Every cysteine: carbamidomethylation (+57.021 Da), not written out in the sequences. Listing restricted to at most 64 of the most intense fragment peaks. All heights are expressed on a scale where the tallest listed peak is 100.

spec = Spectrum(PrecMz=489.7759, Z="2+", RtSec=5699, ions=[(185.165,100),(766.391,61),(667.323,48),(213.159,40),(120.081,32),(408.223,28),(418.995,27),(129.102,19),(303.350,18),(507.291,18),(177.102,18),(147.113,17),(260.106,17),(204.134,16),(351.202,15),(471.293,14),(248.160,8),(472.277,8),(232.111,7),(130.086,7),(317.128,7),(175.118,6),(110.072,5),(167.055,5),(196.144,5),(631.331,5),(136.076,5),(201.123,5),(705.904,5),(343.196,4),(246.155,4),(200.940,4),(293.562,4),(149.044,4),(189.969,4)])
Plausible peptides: {"VLVCVGFGK": "very high"}
Modifications: only the fixed ones
Chemical formula: C45H75N11O11S
Calculated monoisotopic mass: 977.5368 Da
Precursor mass error: +0.4 ppm
Explained intensity: 73%
Backbone bonds with an ion: 7 of 8
Neutral mass: 977.537 Da
Annotation: 120.081: F immonium; 129.102: y1-H2O; 130.086: y1-NH3; 147.113: y1; 185.165: a2; 204.134: y2; 213.159: b2; 232.111: int(VC-CO); 260.106: int(VC); 317.128: int(CVG); 351.202: y3; 408.223: y4; 507.291: y5; 667.323: y6; 766.391: y7

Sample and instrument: The sample was prepared from Nautilia sp. PV-1. Sample conditions: strain: PV-1; material: cells; genome: NZ_CP026530. The protein sample was treated with trypsin for digestion. Instrument used: Q Exactive HF.